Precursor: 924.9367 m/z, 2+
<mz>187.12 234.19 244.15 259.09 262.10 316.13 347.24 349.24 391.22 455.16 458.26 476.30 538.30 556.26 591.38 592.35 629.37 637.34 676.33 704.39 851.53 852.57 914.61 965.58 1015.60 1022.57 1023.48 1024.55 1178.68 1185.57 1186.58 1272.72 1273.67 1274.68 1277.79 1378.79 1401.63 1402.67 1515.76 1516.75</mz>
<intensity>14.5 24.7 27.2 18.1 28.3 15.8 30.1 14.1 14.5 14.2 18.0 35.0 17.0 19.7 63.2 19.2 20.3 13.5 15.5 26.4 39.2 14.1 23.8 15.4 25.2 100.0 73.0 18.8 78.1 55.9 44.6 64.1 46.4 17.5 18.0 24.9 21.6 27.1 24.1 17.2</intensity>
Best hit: VSFNESYGNFIDELSK (0.99)
Formula: C83H121N19O29; Precursor error: +0.6 ppm; Backbone bonds with an ion: 13 of 15; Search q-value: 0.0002; Residues whose order the peaks leave open: V1-S2, S15-K16
Assignments:
1022.57 y9
1023.48 y9 isotope
1272.72 y11
591.38 y5
1185.57 y10
1273.67 y11 isotope
1186.58 y10 isotope
851.53 y7
476.30 y4
347.24 y3
704.39 y6
234.19 y2
1515.76 y13
1401.63 y12
592.35 y5 isotope
458.26 y4-H2O
1516.75 y13 isotope
316.13 b3-H2O
965.58 y8
187.12 b2
852.57 y7 isotope

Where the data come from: Digestion enzyme: trypsin. Fragmentation by HCD; spectra measured on Orbitrap Fusion Lumos. Fragment m/z values are accurate only to about 0.5.